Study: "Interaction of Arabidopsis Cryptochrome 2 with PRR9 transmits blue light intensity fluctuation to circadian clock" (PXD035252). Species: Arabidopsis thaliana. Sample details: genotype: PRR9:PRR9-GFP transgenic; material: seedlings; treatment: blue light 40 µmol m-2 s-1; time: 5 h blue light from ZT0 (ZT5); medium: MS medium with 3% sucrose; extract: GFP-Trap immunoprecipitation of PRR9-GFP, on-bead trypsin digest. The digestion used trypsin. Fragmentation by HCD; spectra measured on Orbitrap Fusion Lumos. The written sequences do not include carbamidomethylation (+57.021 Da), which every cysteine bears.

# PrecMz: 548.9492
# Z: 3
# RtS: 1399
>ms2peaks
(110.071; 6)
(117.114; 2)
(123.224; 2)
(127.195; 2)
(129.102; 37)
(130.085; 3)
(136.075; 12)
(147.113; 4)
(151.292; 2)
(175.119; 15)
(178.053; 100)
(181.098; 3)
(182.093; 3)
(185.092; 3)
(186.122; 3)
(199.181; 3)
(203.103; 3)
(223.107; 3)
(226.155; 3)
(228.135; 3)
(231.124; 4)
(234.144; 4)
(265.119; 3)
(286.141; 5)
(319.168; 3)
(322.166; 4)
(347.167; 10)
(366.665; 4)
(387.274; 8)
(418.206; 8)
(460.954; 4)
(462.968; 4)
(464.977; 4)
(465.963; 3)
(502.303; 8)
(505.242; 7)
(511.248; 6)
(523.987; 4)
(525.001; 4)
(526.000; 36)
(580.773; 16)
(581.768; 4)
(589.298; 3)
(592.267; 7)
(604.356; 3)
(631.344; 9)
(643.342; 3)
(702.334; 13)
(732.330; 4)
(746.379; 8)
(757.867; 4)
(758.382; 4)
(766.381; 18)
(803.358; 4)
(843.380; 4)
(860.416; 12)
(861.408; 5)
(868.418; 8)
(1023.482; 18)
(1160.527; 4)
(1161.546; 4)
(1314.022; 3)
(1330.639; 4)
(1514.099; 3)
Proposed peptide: IKDKHYNDEDVIR (0.99)
Formula: C71H113N21O24
Calculated mass: 1643.8267 Da
Error: -0.6 ppm
Bonds covered: 10 of 12
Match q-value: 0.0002
Residues whose order the peaks leave open: D3-K4, V11-I12
Peak labels: y1 175.12, y3 387.27, y4 502.30, y5 631.34, y6 746.38, y7 860.42, y8 1023.48, y9 1160.53, y9 2+ 580.77, y11 2+ 702.33, y12 2+ 766.38, y7-NH3 843.38, y12-NH3 2+ 757.87, b5-H2O 604.36, immonium H 110.07, immonium Y 136.08